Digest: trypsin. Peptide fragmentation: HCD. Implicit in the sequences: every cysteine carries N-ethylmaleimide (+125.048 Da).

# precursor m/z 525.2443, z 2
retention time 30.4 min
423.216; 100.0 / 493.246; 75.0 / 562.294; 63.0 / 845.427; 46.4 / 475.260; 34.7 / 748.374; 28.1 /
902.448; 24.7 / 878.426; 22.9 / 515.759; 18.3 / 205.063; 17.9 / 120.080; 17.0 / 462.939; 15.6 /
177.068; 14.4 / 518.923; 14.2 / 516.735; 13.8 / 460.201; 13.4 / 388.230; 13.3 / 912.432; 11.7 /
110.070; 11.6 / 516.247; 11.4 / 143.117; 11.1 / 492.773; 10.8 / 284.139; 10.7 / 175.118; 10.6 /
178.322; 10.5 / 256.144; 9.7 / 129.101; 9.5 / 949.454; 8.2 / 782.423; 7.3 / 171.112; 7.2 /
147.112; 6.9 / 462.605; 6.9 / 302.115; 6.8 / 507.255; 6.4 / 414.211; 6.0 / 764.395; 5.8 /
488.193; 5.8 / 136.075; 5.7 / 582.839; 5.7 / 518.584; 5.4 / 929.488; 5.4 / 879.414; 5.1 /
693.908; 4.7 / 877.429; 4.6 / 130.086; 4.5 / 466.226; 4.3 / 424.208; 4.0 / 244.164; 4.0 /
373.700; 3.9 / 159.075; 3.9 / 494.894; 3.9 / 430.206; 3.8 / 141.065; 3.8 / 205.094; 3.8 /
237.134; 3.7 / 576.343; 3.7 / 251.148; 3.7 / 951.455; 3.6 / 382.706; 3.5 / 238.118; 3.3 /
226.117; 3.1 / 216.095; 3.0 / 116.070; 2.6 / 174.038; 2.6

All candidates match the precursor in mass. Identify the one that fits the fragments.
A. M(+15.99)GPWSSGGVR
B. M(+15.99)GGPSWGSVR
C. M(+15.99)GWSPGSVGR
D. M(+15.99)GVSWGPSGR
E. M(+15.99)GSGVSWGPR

Choice A, M(+15.99)GPWSSGGVR.

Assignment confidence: high, 99%
Explained peaks: {"175.118": "y(1)", "388.230": "y(4)", "475.260": "y(5)", "562.294": "y(6)", "748.374": "y(7)", "845.427": "y(8)", "423.216": "y(8) 2+", "902.448": "y(9)", "205.063": "b(2)", "302.115": "b(3)", "488.193": "b(4)", "414.211": "y(8)-H2O 2+", "141.065": "b(2)-CH4SO", "238.118": "b(3)-CH4SO", "177.068": "a(2)", "460.201": "a(4)", "493.246": "p-CH4SO 2+", "516.735": "p-NH3 2+", "256.144": "PW-CO internal", "284.139": "PW internal"}